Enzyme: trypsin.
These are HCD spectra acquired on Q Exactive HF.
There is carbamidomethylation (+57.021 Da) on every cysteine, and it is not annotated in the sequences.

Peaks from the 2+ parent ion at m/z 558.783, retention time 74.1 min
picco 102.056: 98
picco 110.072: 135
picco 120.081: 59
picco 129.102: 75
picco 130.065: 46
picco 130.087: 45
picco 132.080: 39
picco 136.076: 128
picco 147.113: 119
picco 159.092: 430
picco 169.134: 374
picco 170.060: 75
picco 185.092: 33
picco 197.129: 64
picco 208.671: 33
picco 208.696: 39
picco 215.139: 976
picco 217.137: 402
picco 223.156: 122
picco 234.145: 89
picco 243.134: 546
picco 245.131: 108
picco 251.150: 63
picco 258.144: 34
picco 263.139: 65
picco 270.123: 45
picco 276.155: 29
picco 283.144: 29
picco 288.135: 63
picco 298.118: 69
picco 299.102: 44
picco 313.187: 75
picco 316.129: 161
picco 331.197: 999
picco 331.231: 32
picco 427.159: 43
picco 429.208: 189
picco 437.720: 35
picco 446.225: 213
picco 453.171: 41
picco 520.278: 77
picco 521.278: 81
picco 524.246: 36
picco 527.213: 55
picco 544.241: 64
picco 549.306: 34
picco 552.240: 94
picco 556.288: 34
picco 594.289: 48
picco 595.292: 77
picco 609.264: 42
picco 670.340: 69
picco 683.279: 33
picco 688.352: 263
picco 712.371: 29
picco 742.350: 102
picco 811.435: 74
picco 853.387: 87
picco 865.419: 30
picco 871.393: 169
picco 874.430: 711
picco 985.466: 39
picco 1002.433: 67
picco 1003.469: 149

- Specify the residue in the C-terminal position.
  The residue is lysine (K).

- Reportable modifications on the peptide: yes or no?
  Negative.

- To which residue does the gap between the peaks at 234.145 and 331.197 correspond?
  The gap comes to 97.052. The residue that fits is proline (P), residue mass 97.053.

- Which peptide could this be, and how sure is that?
  1. LEWEIDPSK | 99%

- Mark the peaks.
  [(102.056, "Imm-E"), (129.102, "y1-H2O"), (130.087, "y1-NH3"), (147.113, "y1"), (159.092, "Imm-W"), (185.092, "int PS"), (215.139, "a2"), (234.145, "y2"), (243.134, "b2"), (288.135, "int EW-CO"), (298.118, "int EW-H2O"), (313.187, "y3-H2O"), (316.129, "int EW"), (331.197, "y3"), (437.720, "y7++"), (446.225, "y4"), (544.241, "int WEID"), (670.340, "y6-H2O"), (688.352, "y6"), (874.430, "y7"), (985.466, "y8-H2O"), (1003.469, "y8")]